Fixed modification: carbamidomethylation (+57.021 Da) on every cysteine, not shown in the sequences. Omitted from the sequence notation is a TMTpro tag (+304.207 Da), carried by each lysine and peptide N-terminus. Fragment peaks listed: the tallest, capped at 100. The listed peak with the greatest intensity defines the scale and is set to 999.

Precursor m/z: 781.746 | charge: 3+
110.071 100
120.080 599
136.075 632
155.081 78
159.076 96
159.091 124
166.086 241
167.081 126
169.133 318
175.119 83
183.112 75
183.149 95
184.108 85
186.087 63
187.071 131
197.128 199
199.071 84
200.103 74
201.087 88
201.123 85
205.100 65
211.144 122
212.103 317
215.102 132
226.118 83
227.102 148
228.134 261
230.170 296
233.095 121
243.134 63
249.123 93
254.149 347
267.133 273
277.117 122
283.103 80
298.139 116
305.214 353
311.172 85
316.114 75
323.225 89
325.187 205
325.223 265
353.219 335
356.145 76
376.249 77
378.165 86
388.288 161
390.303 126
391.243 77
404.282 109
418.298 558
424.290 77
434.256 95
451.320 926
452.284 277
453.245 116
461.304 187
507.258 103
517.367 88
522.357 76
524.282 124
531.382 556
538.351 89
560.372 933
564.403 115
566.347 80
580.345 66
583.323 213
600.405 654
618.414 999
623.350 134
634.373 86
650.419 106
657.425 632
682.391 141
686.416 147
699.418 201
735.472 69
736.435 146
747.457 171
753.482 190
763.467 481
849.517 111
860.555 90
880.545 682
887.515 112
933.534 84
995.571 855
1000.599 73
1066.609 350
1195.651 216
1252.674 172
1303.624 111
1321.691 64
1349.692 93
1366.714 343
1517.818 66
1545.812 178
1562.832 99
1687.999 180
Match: LLSYVDAEGNPVGVVQMTF [99%]
Formula: C100[13C]7H168N22[15N]2O32S; Theoretical neutral mass: 2342.2153 Da; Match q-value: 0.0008; From protein: Collagen alpha-1(V) chain (Col5a1, O88207); Organism: Mus musculus; Precursor neutral mass: 2342.216 Da; Specificity: one end was not made by the enzyme
What each peak is: 166.09: y1, 267.13: y2, 418.30: b1, 531.38: b2, 618.41: b3, 880.55: b5, 995.57: b6, 1066.61: b7, 1195.65: b8, 1252.67: b9, 1366.71: b10, 1562.83: b12, 249.12: y2-H2O, 600.41: b3-H2O, 763.47: b4-H2O, 1349.69: b10-NH3, 1545.81: b12-NH3, 390.30: a1, 254.15: internal PVG, 311.17: internal NPV, 316.11: internal DAE, 353.22: internal PVGV, 378.17: internal YVD, 452.28: internal PVGVV, 580.35: internal PVGVVQ, 120.08: imm(F), 136.08: imm(Y), 305.21: cleaved tag

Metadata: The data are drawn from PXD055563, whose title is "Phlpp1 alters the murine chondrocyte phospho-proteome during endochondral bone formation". The sample derives from Mus musculus. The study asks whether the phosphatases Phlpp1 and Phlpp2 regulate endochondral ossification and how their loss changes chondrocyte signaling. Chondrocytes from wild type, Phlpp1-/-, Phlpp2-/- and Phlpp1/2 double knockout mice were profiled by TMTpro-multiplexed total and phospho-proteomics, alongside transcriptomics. Sample details: material: chondrocytes; extract: total protein (unenriched); fraction: 10. Peptides were generated by digestion with trypsin. MS/MS acquired on Orbitrap Fusion Lumos.